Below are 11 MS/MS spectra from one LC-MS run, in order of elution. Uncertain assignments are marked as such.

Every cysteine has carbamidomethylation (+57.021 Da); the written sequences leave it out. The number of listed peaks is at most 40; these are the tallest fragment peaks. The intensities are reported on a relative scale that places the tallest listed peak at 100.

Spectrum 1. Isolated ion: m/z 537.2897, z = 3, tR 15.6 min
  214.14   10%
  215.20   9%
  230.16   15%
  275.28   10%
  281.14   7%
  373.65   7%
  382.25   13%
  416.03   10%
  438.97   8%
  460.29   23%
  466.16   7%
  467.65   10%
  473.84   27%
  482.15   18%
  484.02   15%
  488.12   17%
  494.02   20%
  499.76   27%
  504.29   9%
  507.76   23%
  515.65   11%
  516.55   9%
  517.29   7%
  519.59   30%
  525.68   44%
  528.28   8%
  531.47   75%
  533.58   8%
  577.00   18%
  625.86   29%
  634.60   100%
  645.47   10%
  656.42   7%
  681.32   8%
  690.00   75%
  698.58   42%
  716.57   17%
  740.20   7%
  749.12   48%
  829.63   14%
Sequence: (+42.01)-ATQDDAHLAELKKK (prob. 0.99)
Modifications: acetylation on the N-terminus
Calculated monoisotopic mass: 1608.8471 Da
Bond coverage: 10 of 13
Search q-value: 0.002
Assignments:
275.28: y2
382.25: b7-H2O++
438.97: b8-H2O++
466.16: y12+++
484.02: y8++
519.59: y9++
531.47: p-H2O+++
577.00: y10++
634.60: y11++
645.47: y5
698.58: y12++
716.57: y6
740.20: y13-H2O++
749.12: y13++
829.63: y7

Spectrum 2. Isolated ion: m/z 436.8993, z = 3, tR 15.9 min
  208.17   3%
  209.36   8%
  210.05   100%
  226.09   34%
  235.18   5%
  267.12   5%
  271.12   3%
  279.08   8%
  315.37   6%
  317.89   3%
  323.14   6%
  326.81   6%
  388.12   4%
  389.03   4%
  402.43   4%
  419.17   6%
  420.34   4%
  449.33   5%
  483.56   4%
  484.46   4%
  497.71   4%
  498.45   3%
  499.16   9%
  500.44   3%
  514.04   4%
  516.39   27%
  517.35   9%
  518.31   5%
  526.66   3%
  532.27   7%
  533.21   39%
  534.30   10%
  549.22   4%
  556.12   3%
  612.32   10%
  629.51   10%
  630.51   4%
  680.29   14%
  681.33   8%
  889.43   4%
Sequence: CRTDFLNRVK (prob. 0.95)
Modifications: only the fixed ones
Calculated monoisotopic mass: 1307.6768 Da
Bond coverage: 6 of 9
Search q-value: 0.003
Assignments:
210.05: b3++
315.37: y5++
402.43: y3
499.16: y4-NH3
516.39: y4
517.35: y4 M+1
532.27: b8++
533.21: b4
534.30: b4 M+1
612.32: y5-NH3
629.51: y5
630.51: y5 M+1
680.29: b5
681.33: b5 M+1
889.43: b7-H2O

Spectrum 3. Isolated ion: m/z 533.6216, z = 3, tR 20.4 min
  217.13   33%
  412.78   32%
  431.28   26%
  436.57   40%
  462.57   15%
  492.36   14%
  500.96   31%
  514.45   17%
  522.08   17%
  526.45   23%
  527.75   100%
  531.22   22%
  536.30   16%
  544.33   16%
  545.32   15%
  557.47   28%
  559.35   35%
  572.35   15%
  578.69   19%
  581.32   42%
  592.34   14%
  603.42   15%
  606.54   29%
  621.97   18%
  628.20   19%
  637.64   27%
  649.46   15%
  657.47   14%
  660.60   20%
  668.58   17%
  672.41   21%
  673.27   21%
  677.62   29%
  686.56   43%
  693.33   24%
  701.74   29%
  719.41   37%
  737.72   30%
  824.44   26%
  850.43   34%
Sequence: QVEELEAKIQAANR (prob. 0.98)
Modifications: none
Calculated monoisotopic mass: 1597.8424 Da
Bond coverage: 8 of 13
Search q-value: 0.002
Assignments:
431.28: y4
436.57: y8++
500.96: y9++
527.75: p-H2O+++
557.47: y10++
559.35: y5
581.32: b5-H2O
621.97: y11++
672.41: y6
686.56: y12++

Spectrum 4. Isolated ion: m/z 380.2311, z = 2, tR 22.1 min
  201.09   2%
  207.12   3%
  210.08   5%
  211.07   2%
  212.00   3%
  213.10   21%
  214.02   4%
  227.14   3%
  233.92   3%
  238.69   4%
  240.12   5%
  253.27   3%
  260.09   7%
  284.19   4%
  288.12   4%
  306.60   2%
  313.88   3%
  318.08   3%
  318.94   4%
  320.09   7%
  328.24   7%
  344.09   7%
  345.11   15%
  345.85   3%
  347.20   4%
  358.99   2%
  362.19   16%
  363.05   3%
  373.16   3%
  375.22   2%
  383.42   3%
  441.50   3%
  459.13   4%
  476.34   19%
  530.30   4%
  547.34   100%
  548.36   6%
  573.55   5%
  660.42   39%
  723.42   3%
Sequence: VLAMGIR (prob. 0.95)
Modifications: none
Calculated monoisotopic mass: 758.4473 Da
Bond coverage: 5 of 6
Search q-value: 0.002
Assignments:
213.10: b2
284.19: b3
288.12: y2
328.24: y3-NH3
345.11: y3
476.34: y4
530.30: y5-NH3
547.34: y5
548.36: y5 M+1
660.42: y6

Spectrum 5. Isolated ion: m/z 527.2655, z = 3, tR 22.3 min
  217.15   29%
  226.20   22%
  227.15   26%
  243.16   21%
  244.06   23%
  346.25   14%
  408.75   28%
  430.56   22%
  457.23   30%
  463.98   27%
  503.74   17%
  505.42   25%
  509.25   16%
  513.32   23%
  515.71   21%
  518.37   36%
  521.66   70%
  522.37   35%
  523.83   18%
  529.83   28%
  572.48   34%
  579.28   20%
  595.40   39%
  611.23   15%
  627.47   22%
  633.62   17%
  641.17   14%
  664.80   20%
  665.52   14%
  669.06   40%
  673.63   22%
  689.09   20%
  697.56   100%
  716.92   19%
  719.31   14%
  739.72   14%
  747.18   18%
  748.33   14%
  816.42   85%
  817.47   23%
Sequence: WGFMNKPFDGRPK (prob. 0.99)
Modifications: none
Calculated monoisotopic mass: 1578.7766 Da
Bond coverage: 7 of 12
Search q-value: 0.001
Assignments:
226.20: y2-H2O or b2-H2O
244.06: y2 or b2
408.75: y7++
457.23: y4
521.66: p-H2O+++
522.37: b4
529.83: y9++
572.48: y5
595.40: y10++
669.06: y11++ or b11++
697.56: y12++
719.31: y6
816.42: y7
817.47: y7 M+1

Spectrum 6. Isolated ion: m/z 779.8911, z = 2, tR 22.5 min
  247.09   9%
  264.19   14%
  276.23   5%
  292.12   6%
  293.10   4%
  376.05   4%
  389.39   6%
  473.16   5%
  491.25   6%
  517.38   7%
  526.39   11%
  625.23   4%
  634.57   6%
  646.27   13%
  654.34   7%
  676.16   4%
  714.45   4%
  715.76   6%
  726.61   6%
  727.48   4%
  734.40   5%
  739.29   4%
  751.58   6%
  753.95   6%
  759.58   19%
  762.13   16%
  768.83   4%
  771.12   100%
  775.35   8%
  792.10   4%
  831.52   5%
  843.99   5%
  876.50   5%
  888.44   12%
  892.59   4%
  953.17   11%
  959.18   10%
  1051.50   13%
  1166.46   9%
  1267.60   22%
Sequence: QYTDYEIEKITR (prob. 0.99)
Modifications: none
Calculated monoisotopic mass: 1557.7675 Da
Bond coverage: 10 of 11
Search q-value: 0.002
Assignments:
264.19: a2
276.23: y2
292.12: b2
376.05: b3-NH3
389.39: y3
491.25: b4-NH3
517.38: y4
526.39: y8++
634.57: y10++
646.27: y5
654.34: b5-NH3
715.76: y11++
759.58: y6
771.12: p-H2O++
888.44: y7
1051.50: y8
1166.46: y9
1267.60: y10

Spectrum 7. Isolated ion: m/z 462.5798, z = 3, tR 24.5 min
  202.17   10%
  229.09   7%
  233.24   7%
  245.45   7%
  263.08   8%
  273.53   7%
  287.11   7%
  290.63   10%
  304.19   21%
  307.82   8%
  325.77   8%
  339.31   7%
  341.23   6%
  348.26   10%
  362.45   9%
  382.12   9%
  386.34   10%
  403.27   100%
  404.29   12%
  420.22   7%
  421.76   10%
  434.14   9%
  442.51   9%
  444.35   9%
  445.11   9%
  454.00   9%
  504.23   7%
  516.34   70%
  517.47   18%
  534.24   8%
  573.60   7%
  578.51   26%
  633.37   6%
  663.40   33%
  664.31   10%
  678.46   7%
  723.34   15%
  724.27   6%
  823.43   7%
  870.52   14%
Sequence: YKGITCFIVER (prob. 0.90)
Modifications: only the fixed ones
Calculated monoisotopic mass: 1384.7173 Da
Bond coverage: 5 of 10
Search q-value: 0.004
Assignments:
202.17: y3++
287.11: y2-NH3
304.19: y2
362.45: b6++
403.27: y3
404.29: y3 M+1
444.35: b4-H2O
454.00: y7-H2O++
516.34: y4
517.47: y4 M+1
663.40: y5
664.31: y5 M+1
723.34: b6
724.27: b6 M+1
823.43: y6
870.52: b7

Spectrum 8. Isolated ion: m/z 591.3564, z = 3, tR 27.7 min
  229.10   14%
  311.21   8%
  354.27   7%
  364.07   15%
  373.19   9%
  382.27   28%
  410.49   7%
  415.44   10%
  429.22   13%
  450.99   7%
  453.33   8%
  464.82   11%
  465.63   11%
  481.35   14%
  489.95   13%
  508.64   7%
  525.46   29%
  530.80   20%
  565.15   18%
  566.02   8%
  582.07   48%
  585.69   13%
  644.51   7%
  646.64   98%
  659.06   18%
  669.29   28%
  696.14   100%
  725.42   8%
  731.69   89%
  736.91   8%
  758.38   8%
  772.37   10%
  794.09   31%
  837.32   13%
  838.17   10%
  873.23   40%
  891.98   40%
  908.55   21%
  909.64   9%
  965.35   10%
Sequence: (-17.03)-QAKAVEIAPRPVAGLLR (prob. 0.98)
Modifications: cyclisation to pyroglutamate on the N-terminus
Calculated monoisotopic mass: 1771.0468 Da
Bond coverage: 9 of 16
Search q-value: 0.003
Assignments:
311.21: b3
382.27: b4
415.44: b12+++
453.33: a5
481.35: b5
489.95: y9++
525.46: y10++
530.80: y15+++
582.07: y11++
585.69: p-H2O+++
646.64: y12++
696.14: y13++
725.42: y7
731.69: y14++

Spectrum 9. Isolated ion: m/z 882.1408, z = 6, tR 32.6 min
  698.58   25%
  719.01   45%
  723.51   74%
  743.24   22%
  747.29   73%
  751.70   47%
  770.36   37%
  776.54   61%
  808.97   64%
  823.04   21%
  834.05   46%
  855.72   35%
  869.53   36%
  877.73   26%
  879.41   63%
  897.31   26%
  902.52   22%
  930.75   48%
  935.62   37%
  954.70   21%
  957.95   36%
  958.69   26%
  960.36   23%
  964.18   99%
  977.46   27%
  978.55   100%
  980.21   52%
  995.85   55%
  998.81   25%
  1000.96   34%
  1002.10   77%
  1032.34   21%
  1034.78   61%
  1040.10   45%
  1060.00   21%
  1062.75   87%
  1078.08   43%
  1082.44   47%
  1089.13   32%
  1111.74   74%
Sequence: no confident match

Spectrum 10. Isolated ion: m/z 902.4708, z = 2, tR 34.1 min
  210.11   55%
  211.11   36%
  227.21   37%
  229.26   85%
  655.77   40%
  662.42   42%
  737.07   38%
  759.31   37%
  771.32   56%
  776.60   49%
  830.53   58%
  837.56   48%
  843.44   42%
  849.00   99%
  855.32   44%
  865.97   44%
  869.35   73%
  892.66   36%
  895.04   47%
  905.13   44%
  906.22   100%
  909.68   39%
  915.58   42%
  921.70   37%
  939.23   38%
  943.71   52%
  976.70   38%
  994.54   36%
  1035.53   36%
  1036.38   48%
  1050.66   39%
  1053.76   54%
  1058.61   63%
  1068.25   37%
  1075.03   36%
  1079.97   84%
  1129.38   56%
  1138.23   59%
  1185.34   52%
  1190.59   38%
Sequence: unassigned

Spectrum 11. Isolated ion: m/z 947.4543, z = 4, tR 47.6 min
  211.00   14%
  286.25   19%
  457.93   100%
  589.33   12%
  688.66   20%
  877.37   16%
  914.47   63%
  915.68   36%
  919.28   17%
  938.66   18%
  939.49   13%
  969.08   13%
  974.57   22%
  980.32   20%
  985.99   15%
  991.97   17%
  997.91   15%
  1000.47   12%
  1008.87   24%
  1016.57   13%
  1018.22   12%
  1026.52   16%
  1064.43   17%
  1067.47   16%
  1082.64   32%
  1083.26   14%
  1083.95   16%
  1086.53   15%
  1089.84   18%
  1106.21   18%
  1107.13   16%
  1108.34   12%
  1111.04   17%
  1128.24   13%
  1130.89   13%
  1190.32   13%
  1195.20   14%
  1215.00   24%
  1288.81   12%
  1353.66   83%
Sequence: FAWSNLWGGREYGLQFHDTYFEPAPEVTEALR (prob. 0.90)
Modifications: none
Calculated monoisotopic mass: 3785.7903 Da
Bond coverage: 6 of 31
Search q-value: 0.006
Assignments:
457.93: y8++
589.33: y5 or b5-NH3
688.66: y6
914.47: y8
1016.57: b17-H2O++
1082.64: y10
1083.26: b18++
1215.00: b20++
1288.81: b21++

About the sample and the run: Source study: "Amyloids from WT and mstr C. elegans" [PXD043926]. Species of origin: Caenorhabditis elegans. The study profiles the amyloid proteome of Caenorhabditis elegans, comparing wild-type (N2) worms with an mstr strain. Amyloids were enriched from young adult worms and analysed by bottom-up proteomics. Young adult worms homogenized in NP-40 lysis buffer, Benzonase-treated; insoluble pellet washed, amyloids recovered in water washes and salted out with 200 mM NaCl; trypsin and chymotrypsin digestion; Orbitrap Fusion Lumos LC-MS/MS. The sample: strain: N2; genotype: wild type; material: whole worms; time: young adult; extract: amyloid enrichment (water-recovered, NaCl-precipitated insoluble fraction). The protease used was trypsin. Setup: Orbitrap Fusion Lumos, HCD. Low-resolution MS/MS; allow 0.5 m/z on fragment masses.